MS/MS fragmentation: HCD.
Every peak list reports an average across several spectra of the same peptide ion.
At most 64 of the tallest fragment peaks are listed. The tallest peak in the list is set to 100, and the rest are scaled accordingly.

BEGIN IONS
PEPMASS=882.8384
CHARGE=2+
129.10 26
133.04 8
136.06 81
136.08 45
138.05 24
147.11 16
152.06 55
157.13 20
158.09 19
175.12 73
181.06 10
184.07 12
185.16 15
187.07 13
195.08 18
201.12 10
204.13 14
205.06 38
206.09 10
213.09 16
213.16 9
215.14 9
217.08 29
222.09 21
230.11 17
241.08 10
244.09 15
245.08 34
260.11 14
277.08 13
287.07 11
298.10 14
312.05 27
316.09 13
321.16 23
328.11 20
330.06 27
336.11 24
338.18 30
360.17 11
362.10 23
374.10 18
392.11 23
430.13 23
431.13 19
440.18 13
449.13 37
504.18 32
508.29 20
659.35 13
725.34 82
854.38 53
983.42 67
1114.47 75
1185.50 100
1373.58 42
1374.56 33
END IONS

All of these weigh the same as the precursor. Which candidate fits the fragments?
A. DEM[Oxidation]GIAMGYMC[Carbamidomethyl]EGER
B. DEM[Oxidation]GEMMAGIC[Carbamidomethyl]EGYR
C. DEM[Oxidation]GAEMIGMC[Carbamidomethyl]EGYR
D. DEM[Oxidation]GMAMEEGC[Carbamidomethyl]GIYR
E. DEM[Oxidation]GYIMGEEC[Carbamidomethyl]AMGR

D fits best.

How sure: 99%
Fragment matches:
* 175.12 = y1
* 338.18 = y2
* 508.29 = y4
* 725.34 = y6
* 854.38 = y7
* 983.42 = y8
* 1114.47 = y9
* 1185.50 = y10
* 1373.58 = y12
* 245.08 = b2
* 392.11 = b3
* 449.13 = b4
* 158.09 = y1-NH3
* 321.16 = y2-NH3
* 328.11 = b3-CH4SO
* 374.10 = b3-H2O
* 431.13 = b4-H2O
* 217.08 = a2
* 187.07 = internal-EG
* 205.06 = internal-M[Oxidation]G
* 260.11 = internal-GMA
* 277.08 = internal-EM[Oxidation]
* 336.11 = internal-M[Oxidation]GM
* 133.04 = imm C(cam)
* 136.08 = imm Y
* 1374.56 = y12 isotope